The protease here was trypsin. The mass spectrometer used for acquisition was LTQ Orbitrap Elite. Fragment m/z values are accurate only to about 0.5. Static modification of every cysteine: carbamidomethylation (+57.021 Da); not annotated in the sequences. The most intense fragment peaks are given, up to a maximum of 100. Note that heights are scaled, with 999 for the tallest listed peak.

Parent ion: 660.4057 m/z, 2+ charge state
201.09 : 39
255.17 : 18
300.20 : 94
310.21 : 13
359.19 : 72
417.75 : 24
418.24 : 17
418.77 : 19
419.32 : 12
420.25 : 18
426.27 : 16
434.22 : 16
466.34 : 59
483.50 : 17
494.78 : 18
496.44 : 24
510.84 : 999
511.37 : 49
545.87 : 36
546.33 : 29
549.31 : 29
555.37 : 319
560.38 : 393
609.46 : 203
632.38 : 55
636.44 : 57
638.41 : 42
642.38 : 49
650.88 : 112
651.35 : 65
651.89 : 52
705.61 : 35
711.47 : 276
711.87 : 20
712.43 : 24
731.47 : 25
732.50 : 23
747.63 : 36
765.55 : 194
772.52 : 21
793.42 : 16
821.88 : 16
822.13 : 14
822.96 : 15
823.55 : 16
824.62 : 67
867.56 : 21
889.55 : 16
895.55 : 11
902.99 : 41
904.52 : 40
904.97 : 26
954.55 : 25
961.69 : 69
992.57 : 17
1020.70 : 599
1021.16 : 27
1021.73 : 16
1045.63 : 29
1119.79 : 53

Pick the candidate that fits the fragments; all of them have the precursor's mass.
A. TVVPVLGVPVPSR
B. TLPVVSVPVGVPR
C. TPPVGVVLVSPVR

Option: A; peptide: TVVPVLGVPVPSR. Matched b and y ions per candidate: 14 for A, 2 for B and 2 for C.

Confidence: 99%
Assignments: 510.84 -> y10^2, 1020.70 -> y10, 560.38 -> y11^2, 555.37 -> y5, 711.47 -> y7, 609.46 -> b6, 765.55 -> b8, 300.20 -> b3, 359.19 -> y3, 961.69 -> b10, 824.62 -> y8, 636.44 -> y6-H2O, 1119.79 -> y11, 201.09 -> b2, 747.63 -> b8-H2O, 496.44 -> b5